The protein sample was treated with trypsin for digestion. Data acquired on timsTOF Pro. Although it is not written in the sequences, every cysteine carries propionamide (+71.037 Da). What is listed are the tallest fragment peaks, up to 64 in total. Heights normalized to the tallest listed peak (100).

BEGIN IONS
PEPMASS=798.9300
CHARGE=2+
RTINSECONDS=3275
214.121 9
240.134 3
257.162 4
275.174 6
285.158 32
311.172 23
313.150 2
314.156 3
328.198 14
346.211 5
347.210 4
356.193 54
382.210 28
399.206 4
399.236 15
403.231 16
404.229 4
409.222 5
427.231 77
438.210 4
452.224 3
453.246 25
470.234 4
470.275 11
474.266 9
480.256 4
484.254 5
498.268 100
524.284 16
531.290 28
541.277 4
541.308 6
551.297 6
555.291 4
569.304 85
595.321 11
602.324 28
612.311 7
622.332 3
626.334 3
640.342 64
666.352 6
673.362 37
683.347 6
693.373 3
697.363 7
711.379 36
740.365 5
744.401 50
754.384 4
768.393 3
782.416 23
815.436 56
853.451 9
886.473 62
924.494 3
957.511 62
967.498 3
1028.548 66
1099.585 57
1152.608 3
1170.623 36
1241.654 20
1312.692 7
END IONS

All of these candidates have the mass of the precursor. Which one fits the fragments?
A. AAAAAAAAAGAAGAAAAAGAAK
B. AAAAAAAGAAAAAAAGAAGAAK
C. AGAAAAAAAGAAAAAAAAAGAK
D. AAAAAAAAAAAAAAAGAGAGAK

Answer: D

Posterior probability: 0.99
Fragment annotation: y3 275.174, y4 346.211, y5 403.231, y6 474.266, y7 531.290, y8 602.324, y9 673.362, y10 744.401, y11 815.436, y12 886.473, y13 957.511, y14 1028.548, y15 1099.585, y16 1170.623, y17 1241.654, y18 1312.692, b3 214.121, b4 285.158, b5 356.193, b6 427.231, b7 498.268, b8 569.304, b9 640.342, b10 711.379, b11 782.416, b12 853.451, b13 924.494, y3-18 257.162, y4-18 328.198, b6-18 409.222, b7-18 480.256, b8-18 551.297, b9-18 622.332, b10-18 693.373, a6 399.236, a7 470.275, a8 541.308